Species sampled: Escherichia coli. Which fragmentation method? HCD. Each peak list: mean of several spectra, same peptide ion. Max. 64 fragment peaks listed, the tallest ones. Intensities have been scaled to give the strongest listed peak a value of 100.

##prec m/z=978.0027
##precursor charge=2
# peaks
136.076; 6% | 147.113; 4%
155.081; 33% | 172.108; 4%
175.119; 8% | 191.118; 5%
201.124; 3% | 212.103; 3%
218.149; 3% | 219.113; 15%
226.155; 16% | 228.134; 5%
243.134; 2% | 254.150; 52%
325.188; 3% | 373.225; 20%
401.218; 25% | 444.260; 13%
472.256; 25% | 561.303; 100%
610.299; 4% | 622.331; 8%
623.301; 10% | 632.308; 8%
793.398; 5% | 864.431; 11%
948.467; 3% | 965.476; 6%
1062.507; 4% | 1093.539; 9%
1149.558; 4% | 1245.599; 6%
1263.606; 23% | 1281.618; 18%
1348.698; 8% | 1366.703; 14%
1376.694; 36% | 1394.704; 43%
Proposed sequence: VQSGIHGNATQTSIPGVFAA, 90%
Bond coverage: 8 of 19; Species: Escherichia coli; Residues the ladder does not order: V1-Q2, S3-H6, G7-N8, T12-S13, P15-A20
Annotated peaks:
y6: 561.303
b2: 228.134
b6: 622.331
b8: 793.398
b9: 864.431
b10: 965.476
b11: 1093.539
b13: 1281.618
b14: 1394.704
b13-H2O: 1263.606
b13-H2O^2+: 632.308
b14-H2O: 1376.694
a14: 1366.703
int PG: 155.081
int FA-CO: 191.118
int SI: 201.124
int FA: 219.113
int PGV: 254.150
int PGVF: 401.218
int PGVFA: 472.256